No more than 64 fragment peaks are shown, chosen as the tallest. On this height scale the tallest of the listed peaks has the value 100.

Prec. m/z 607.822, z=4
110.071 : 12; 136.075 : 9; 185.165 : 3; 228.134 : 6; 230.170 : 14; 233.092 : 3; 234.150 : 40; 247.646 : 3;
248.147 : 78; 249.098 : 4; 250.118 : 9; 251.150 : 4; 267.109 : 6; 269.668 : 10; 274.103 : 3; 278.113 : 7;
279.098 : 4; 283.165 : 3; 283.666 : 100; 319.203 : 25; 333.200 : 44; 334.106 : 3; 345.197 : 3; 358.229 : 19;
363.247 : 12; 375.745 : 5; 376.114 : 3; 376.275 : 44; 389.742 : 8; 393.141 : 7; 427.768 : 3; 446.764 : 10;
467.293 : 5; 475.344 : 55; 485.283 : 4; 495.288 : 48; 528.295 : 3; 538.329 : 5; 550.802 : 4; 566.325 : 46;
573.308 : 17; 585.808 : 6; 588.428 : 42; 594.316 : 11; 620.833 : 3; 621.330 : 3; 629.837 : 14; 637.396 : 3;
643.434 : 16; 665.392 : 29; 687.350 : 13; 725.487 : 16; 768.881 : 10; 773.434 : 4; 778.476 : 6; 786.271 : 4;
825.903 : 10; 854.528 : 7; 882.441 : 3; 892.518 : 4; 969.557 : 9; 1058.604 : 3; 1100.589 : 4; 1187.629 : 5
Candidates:
1. (+229.16)-QHAVINYDASMDEHLVK(+229.16) (99%)
Modified residues: a TMT 6/10/11-plex tag on the N-terminus and a TMT 6/10/11-plex tag on K17
Elemental formula: C101[13C]8H172N26[15N]2O32S
Matched intensity: 85%
Backbone bonds with an ion: 16 of 16
Taxon: Mus musculus
What each peak is:
* 376.275 = y1
* 475.344 = y2
* 588.428 = y3
* 725.487 = y4
* 363.247 = y4(2+)
* 854.528 = y5
* 427.768 = y5(2+)
* 969.557 = y6
* 485.283 = y6(2+)
* 1100.589 = y7
* 550.802 = y7(2+)
* 1187.629 = y8
* 594.316 = y8(2+)
* 629.837 = y9(2+)
* 687.350 = y10(2+)
* 768.881 = y11(2+)
* 825.903 = y12(2+)
* 882.441 = y13(2+)
* 358.229 = b1
* 495.288 = b2
* 248.147 = b2(2+)
* 566.325 = b3
* 283.666 = b3(2+)
* 665.392 = b4
* 333.200 = b4(2+)
* 778.476 = b5
* 389.742 = b5(2+)
* 892.518 = b6
* 446.764 = b6(2+)
* 528.295 = b7(2+)
* 585.808 = b8(2+)
* 621.330 = b9(2+)
* 620.833 = y9-H2O(2+)
* 467.293 = a2
* 538.329 = a3
* 637.396 = a4
* 228.134 = IN internal
* 249.098 = EH-H2O internal
* 250.118 = NY-CO internal
* 251.150 = HL internal
* 267.109 = EH internal
* 274.103 = DAS internal
* 278.113 = NY internal
* 279.098 = YD internal
* 334.106 = SMD internal
* 376.114 = MDE internal
* 393.141 = NYD internal
* 110.071 = Imm-H
* 136.075 = Imm-Y
* 230.170 = cleaved tag

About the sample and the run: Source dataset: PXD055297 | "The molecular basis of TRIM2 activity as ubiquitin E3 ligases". The study covers Homo sapiens and Mus musculus. Sample details: method: TMT isobaric labelling, high pH reversed-phase fractionation, nanoLC-MS/MS DDA; fraction: fraction 10. Cleavage enzyme: trypsin. Peptide fragmentation: HCD.